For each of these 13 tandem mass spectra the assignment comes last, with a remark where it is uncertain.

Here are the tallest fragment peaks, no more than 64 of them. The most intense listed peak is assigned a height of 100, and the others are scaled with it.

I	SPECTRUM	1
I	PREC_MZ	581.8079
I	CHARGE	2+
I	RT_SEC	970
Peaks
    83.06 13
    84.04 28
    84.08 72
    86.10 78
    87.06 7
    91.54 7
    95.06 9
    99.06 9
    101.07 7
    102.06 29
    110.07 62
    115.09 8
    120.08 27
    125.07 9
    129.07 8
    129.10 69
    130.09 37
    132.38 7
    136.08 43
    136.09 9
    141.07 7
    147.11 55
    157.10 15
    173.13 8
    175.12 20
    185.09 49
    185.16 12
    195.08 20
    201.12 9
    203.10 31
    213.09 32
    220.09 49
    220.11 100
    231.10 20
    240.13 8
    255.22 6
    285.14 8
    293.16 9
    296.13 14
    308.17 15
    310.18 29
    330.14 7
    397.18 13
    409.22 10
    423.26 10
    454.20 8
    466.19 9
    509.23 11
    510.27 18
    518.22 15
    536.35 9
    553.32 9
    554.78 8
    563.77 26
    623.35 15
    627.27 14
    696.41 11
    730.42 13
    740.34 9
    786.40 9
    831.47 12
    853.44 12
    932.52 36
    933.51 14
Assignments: 147.11: y_1 +K, 310.18: y_2 +Y, 423.26: y_3 +I, 730.42: y_6 +GHI, 831.47: y_7 +T, 932.52: y_8 +T, 231.10: b_2 +(ac)-ST, 627.27: b_6, 853.44: b_8 +II, 129.10: y_1-H2O, 130.09: y_1-NH3, 213.09: b_2-H2O, 102.06: a_1, 203.10: a_2, 308.17: int(GHI), 397.18: int(TTGH), 409.22: int(TGHI), 84.08: immonium K-NH3, 86.10: immonium L/I, 110.07: immonium H, 136.08: immonium Y
Proposed peptide: (ac)-STTTGHIIYK - fair, 80%

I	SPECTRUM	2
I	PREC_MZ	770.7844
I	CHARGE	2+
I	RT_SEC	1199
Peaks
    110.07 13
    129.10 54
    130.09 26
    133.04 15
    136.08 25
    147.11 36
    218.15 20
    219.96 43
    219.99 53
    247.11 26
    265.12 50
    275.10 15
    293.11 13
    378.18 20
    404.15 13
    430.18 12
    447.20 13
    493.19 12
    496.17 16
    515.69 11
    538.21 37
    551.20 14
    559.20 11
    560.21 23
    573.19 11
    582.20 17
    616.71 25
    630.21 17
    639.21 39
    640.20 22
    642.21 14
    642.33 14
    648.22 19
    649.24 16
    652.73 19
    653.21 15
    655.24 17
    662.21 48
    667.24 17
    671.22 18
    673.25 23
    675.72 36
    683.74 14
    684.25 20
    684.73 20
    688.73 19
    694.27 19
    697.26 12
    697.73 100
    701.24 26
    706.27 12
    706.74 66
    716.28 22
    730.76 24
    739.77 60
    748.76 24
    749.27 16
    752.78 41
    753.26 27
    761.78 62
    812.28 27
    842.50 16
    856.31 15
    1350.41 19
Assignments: 147.11: y_1 +K, 218.15: y_2 +A, 378.18: y_3 +C(cam), 538.21: y_4 +C(cam), 560.21: y_9^2+, 706.27: y_11^2+ +YE, 293.11: b_2 +EY, 493.19: b_4 +EA, 129.10: y_1-H2O, 130.09: y_1-NH3, 649.24: y_5-H2O, 515.69: y_8-H2O^2+, 551.20: y_9-H2O^2+, 697.26: y_11-H2O^2+, 275.10: b_2-H2O, 404.15: b_3-H2O, 856.31: b_7-H2O, 265.12: a_2, 761.78: p-H2O^2+, 133.04: immonium C(cam), 136.08: immonium Y
Proposed peptide: EYEATLEEC(cam)C(cam)AK and a calcium ion in place of two protons (+37.947 Da), position not fixed by the fragments - good, 90%
Organism: Bos taurus

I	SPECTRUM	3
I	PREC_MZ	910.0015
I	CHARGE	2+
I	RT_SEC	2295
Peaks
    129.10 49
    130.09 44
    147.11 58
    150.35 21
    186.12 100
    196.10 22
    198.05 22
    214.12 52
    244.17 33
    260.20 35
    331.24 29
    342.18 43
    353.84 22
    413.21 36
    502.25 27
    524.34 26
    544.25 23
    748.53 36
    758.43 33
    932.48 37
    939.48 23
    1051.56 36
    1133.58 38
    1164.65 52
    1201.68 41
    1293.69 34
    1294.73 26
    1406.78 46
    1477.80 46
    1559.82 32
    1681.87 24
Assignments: 147.11: y_1 +K, 260.20: y_2 +L, 331.24: y_3 +A, 1051.56: y_9, 1164.65: y_10 +I, 1293.69: y_11 +E, 1406.78: y_12 +L, 1477.80: y_13 +A, 214.12: b_2 +NV, 342.18: b_3 +Q, 413.21: b_4 +A, 1559.82: b_14, 129.10: y_1-H2O, 130.09: y_1-NH3, 186.12: a_2
Proposed peptide: NVQALEIELQSQLALK and a sodium ion in place of a proton (+21.982 Da), position not fixed by the fragments - good, 90%
Organism: Homo sapiens

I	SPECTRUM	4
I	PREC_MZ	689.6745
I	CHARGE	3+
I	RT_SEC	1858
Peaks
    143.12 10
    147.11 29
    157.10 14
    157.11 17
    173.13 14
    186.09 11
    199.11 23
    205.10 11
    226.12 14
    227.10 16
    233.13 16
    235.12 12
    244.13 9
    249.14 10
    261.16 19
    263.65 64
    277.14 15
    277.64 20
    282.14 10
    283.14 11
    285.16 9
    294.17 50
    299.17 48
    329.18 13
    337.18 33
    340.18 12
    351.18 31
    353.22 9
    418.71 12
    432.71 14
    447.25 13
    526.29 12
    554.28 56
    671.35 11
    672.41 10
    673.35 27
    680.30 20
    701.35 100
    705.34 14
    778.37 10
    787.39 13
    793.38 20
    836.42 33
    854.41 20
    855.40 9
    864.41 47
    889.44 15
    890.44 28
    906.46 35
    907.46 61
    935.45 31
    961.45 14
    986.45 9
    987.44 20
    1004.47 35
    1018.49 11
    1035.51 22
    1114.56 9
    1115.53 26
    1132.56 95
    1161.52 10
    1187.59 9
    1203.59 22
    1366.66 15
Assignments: none
Proposed peptide: unidentified

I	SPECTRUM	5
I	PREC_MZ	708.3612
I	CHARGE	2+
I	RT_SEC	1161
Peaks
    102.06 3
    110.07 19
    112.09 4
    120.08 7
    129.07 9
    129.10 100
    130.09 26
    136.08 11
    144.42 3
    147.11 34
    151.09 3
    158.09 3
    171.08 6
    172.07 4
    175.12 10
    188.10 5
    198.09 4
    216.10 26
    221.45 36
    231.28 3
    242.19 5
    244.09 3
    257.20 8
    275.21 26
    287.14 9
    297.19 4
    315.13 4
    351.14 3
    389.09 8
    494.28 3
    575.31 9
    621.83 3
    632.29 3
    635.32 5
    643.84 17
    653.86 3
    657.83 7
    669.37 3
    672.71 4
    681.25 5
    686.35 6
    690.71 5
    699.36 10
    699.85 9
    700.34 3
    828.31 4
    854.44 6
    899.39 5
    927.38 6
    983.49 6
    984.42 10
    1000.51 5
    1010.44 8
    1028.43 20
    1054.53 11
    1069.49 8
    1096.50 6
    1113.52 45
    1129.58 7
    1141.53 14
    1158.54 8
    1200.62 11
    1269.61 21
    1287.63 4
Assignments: 147.11: y_1 +K, 275.21: y_2 +K, 1129.58: y_9, 1200.62: y_10 +A, 657.83: y_11^2+ +N, 216.10: b_2 +TN, 287.14: b_3 +A, 681.25: b_6 +E(na)NE, 828.31: b_7 +F, 927.38: b_8 +V, 1028.43: b_9 +T, 1141.53: b_10 +I, 1269.61: b_11 +K, 635.32: b_11^2+, 129.10: y_1-H2O, 130.09: y_1-NH3, 257.20: y_2-H2O, 198.09: b_2-H2O, 1010.44: b_9-H2O, 188.10: a_2, 899.39: a_8, 1113.52: a_10, 699.36: p-H2O^2+, 699.85: p-NH3^2+, 102.06: immonium E, 120.08: immonium F
Proposed peptide: TNAENEFVTIKK and a sodium ion in place of a proton (+21.982 Da), position not fixed by the fragments - good, 90%
Organism: Homo sapiens

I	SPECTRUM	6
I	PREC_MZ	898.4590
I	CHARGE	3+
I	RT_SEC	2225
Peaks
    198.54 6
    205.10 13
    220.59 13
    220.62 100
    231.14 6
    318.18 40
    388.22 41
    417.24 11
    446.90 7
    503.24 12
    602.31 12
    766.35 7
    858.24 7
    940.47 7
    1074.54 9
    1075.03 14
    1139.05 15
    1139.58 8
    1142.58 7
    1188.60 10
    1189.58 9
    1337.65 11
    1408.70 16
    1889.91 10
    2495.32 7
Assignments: none
Proposed peptide: unassigned

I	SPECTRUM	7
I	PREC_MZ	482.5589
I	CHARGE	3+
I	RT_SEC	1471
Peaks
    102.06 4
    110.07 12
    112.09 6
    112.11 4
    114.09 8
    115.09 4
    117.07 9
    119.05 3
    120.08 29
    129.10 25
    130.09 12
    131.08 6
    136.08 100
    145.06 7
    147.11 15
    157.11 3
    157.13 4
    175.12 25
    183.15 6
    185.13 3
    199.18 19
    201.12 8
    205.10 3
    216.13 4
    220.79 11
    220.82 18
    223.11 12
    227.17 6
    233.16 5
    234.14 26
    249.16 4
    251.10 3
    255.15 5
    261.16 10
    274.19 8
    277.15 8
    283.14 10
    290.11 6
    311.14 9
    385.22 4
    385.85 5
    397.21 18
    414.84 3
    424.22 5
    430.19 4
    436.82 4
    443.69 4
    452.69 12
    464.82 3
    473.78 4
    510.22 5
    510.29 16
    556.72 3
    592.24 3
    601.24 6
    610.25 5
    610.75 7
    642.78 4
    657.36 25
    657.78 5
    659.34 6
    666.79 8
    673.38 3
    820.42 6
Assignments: 175.12: y_1 +R, 274.19: y_2 +V, 510.22: y_9^2+, 610.25: y_11^2+ +AE, 666.79: y_12^2+ +L, 227.17: b_2 +IL, 157.11: y_1-H2O, 385.22: y_3-H2O, 601.24: y_11-H2O^2+, 657.78: y_12-H2O^2+, 199.18: a_2, 102.06: immonium E, 112.09: immonium R-NH3, 136.08: immonium Y, 610.75: y_11^2+ 13C
Proposed peptide: ILAEDGYSGVEVR + a calcium ion in place of two protons (+37.947 Da) (site open) - speculative, 30%

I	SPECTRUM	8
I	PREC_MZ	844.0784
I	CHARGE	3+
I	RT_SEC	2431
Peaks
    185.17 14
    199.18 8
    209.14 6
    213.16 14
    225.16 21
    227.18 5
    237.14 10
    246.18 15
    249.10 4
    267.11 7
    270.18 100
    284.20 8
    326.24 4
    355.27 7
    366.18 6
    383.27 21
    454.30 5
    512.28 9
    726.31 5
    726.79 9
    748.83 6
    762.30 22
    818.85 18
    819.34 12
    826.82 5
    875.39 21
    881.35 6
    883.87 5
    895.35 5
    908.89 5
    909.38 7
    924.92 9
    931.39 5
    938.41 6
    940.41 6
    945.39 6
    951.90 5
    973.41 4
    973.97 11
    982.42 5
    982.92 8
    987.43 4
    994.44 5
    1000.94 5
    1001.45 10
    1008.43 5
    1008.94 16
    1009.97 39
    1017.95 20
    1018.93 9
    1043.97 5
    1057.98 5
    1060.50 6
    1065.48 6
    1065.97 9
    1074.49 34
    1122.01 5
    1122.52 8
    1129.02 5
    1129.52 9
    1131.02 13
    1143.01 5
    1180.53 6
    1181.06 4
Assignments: 246.18: y_2 +VK, 512.28: y_4 +EH, 909.38: y_7 +PFD(k), 908.89: y_14^2+, 982.42: y_15^2+ +F, 1017.95: y_16^2+ +A, 1074.49: y_17^2+ +I, 1131.02: y_18^2+ +L, 270.18: b_3 +GLV, 383.27: b_4 +L, 1143.01: b_19^2+, 973.41: y_15-H2O^2+, 1008.94: y_16-H2O^2+, 1065.48: y_17-H2O^2+, 1065.97: y_17-NH3^2+, 1122.01: y_18-H2O^2+, 1122.52: y_18-NH3^2+, 355.27: a_4, 185.17: int(LV-CO), 199.18: int(LI-CO), 209.14: int(HV-CO), 213.16: int(LV), 227.18: int(LI), 237.14: int(HV), 249.10: int(EH-H2O), 267.11: int(EH), 326.24: int(LVL), 366.18: int(EHV), 982.92: y_15^2+ 13C
Proposed peptide: GLVLIAFSQYLQQC(cam)PFDEHVK, carrying a potassium ion in place of a proton (+37.956 Da) at an undetermined site - tentative, 40%

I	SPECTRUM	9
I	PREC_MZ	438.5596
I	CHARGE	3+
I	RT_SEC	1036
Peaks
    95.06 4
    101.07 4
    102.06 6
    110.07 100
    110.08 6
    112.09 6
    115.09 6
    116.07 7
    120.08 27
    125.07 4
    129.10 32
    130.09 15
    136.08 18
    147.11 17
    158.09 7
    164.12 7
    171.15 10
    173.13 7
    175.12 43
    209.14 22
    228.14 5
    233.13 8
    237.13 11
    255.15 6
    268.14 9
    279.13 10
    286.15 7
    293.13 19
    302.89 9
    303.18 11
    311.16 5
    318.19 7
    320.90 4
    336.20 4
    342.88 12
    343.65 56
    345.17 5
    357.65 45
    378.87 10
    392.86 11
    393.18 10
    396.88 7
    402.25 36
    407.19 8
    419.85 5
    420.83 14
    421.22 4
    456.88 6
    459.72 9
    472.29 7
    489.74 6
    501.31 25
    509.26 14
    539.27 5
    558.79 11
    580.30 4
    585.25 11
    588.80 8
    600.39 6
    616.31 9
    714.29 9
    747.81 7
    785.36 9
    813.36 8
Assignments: none
Proposed peptide: not identified

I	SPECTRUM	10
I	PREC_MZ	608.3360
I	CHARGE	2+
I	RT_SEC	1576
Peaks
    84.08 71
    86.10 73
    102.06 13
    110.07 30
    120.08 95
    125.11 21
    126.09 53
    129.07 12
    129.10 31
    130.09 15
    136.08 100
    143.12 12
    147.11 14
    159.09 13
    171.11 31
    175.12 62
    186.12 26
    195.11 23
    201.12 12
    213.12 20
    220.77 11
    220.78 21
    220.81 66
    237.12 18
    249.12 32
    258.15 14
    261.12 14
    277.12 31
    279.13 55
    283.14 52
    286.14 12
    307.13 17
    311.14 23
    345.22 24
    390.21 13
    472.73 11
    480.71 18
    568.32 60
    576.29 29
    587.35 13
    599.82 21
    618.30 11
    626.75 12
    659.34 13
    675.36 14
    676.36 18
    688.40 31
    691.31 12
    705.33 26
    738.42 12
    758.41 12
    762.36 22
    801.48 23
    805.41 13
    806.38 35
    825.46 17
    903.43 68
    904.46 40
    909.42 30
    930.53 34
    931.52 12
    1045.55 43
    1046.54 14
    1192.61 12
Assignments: 175.12: y_1 +R, 345.22: y_3 +GI, 587.35: y_5 +LE, 688.40: y_6 +T, 801.48: y_7 +L, 930.53: y_8 +E, 1045.55: y_9 +D, 171.11: b_1 +(ac)-K, 286.14: b_2 +D, 143.12: a_1, 258.15: a_2, 599.82: p-NH3^2+, 84.08: immonium K-NH3, 86.10: immonium L/I, 102.06: immonium E
Proposed peptide: (ac)-KDELTLEGIR - good, 90%
Calculated monoisotopic mass: 1214.6507 Da | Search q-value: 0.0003 | Organism: Plasmodium falciparum | Stretches of unproven order: L6-E7, G8-I9

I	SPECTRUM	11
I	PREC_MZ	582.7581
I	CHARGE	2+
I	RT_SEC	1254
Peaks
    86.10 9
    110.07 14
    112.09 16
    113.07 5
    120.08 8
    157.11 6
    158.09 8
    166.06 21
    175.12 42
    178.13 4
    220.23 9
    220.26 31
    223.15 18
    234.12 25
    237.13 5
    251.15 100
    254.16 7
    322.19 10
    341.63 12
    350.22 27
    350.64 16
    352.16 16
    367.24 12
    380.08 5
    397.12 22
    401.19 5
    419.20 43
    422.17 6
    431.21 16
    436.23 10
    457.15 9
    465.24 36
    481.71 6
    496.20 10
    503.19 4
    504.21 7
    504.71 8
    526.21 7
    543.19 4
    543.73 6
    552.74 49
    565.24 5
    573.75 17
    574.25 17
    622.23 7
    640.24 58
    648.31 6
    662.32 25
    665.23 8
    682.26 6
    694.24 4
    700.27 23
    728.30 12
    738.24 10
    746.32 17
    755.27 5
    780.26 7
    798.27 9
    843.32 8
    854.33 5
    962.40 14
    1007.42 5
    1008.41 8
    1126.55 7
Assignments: 175.12: y_1 +R, 322.19: y_2 +F, 436.23: y_3 +N, 700.27: y_5 +PE(ca), 350.64: y_5^2+, 526.21: y_8^2+ +HVD, 251.15: b_2 +LH, 350.22: b_3 +V, 465.24: b_4 +D, 843.32: b_7 +PE(ca)N, 422.17: b_7^2+, 157.11: y_1-H2O, 158.09: y_1-NH3, 419.20: y_3-NH3, 682.26: y_5-H2O, 341.63: y_5-H2O^2+, 798.27: y_6-NH3, 223.15: a_2, 573.75: p-H2O^2+, 574.25: p-NH3^2+, 237.13: int(HV), 352.16: int(HVD), 380.08: int(DPE(ca)), 86.10: immonium L/I, 110.07: immonium H, 112.09: immonium R-NH3, 120.08: immonium F
Proposed peptide: LHVDPENFR and a calcium ion in place of two protons (+37.947 Da), position not fixed by the fragments - good, 90%
Organism: Bos taurus

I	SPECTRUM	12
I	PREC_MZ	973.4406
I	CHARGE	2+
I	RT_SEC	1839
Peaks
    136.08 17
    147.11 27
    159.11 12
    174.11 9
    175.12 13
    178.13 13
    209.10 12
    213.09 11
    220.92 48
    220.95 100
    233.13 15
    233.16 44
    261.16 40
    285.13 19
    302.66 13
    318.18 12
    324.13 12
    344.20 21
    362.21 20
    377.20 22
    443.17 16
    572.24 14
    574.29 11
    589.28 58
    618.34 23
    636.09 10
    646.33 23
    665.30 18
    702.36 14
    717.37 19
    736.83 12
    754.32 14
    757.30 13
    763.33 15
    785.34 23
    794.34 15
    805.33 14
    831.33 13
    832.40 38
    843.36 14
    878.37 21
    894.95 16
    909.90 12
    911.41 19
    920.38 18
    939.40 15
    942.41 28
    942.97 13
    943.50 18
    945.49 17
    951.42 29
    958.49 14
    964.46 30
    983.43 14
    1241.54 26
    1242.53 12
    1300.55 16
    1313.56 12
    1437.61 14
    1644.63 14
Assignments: 147.11: y_1 +K, 377.20: y_3 +TE, 589.28: y_5 +PD, 702.36: y_6 +L, 1300.55: y_11, 1437.61: y_12 +H, 843.36: y_14^2+ +TF, 261.16: b_2 +LF, 362.21: b_3 +T, 646.33: b_5 +FH, 717.37: b_6 +A, 983.43: b_8 +D(k)I, 572.24: b_9^2+ +C(cam), 785.34: b_13^2+, 344.20: b_3-H2O, 233.16: a_2, 618.34: a_5
Proposed peptide: LFTFHADIC(cam)TLPDTEK, carrying a potassium ion in place of a proton (+37.956 Da) at an undetermined site - good, 90%
Organism: Bos taurus

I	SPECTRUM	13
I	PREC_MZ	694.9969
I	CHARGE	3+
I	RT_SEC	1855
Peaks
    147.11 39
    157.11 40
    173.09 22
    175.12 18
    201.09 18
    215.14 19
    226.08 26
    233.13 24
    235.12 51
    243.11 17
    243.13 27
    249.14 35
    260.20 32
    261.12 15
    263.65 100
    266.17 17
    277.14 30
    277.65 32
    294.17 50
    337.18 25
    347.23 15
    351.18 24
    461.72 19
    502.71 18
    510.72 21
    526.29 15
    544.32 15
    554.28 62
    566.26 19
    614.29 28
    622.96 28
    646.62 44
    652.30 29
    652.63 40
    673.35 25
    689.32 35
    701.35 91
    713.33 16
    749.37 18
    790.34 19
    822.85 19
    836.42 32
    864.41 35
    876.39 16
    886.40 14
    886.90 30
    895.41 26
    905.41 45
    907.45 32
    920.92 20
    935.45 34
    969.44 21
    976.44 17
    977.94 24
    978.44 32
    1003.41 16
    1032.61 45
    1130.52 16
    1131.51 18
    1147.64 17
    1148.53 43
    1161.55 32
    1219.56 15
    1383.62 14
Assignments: none
Proposed peptide: no confident match

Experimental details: The sample analysed here came from Plasmodium falciparum 3D7. Recorded for this sample: material: asexual blood-stage parasites (saponin-isolated); genotype: PfCullin-2-cDDHA knock-in (HA-tagged); treatment: bait PfCullin-2-HA; extract: anti-HA immunoprecipitate. Protein cleavage by trypsin. The fragmentation method was HCD, and the measurements were made on Q Exactive HF.